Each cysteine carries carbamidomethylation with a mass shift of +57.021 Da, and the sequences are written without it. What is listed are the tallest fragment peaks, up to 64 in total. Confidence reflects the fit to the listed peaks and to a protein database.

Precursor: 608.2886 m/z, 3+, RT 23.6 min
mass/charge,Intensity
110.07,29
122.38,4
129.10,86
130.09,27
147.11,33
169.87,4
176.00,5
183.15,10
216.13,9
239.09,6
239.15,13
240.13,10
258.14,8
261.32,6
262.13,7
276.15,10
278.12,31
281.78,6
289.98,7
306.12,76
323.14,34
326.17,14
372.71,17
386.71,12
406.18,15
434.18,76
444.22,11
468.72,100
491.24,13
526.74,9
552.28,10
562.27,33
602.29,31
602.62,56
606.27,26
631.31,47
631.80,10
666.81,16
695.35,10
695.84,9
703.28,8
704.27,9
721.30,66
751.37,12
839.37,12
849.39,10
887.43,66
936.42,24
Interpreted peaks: y1 +K 147.11, y2 +E 276.15, y4 +NT 491.24, y5 +D 606.27, y6 +D 721.30, y7 +K 849.39, y8 +S 936.42, y8++ 468.72, b3 +[-17.0265]-QGH 306.12, b4 +Q 434.18, b5 +K 562.27, b7++ +PL 386.71, b8 +D 887.43, b8++ 444.22, b12++ 666.81, y1-H2O 129.10, y1-NH3 130.09, y2-H2O 258.14, y6-H2O 703.28, y6-NH3 704.27, a3 278.12, a4 406.18, precursor-H2O+++ 602.29, int SK 216.13, int GHQ 323.14, int PLD 326.17, Imm-H 110.07, precursor-H2O+++ 13C 602.62
Top hit: [-17.0265]-QGHQKPLDSKDDNTEK - very high, 99%
Mods: cyclisation to pyroglutamate on the N-terminus | Molecular formula: C75H119N23O30 | Calculated mass: 1821.8493 Da | Error: -2.9 ppm | Share of listed intensity explained: 81% | Backbone bonds with an ion: 11 of 15 | Protein: Kelch-like protein 2 (KLHL2, O95198) | Protein's organism: Homo sapiens | Order not fixed by the main ion series: Q1-H3, P6-L7, N13-T14

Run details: The sample was obtained from Homo sapiens. The peptides result from digestion with trypsin. The fragments were produced by HCD.